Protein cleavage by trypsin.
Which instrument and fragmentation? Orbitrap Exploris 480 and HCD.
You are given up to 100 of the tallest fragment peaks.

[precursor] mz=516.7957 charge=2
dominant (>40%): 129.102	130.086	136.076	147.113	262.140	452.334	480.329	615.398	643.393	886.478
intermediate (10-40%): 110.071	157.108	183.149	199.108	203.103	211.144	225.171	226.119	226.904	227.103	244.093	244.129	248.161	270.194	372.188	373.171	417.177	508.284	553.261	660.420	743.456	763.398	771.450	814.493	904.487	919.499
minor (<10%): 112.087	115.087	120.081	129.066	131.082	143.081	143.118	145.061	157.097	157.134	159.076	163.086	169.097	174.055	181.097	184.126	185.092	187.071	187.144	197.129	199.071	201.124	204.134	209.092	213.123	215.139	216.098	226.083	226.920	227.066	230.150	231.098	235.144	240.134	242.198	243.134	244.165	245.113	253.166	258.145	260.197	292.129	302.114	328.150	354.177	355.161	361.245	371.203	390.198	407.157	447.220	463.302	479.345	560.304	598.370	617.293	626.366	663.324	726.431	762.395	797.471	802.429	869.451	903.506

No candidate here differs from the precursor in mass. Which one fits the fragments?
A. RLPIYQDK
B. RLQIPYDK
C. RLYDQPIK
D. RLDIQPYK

Chosen: A (RLPIYQDK).

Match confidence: 99%
Assigned peaks:
m/z 112.087: immonium R-NH3
m/z 129.102: y1-H2O
m/z 130.086: y1-NH3
m/z 136.076: immonium Y
m/z 147.113: y1
m/z 183.149: int LP-CO
m/z 211.144: int LP
m/z 216.098: int QD-CO
m/z 242.198: a2
m/z 244.093: int QD
m/z 244.129: y2-H2O
m/z 245.113: y2-NH3
m/z 253.166: b2-NH3
m/z 262.140: y2
m/z 270.194: b2
m/z 292.129: int YQ
m/z 372.188: y3-H2O
m/z 373.171: y3-NH3
m/z 390.198: y3
m/z 407.157: int YQD
m/z 452.334: a4
m/z 463.302: b4-NH3
m/z 480.329: b4
m/z 508.284: p-NH3(2+)
m/z 553.261: y4
m/z 615.398: a5
m/z 617.293: int PIYQD
m/z 626.366: b5-NH3
m/z 643.393: b5
m/z 743.456: a6
m/z 763.398: y6
m/z 771.450: b6
m/z 869.451: b7-NH3
m/z 886.478: b7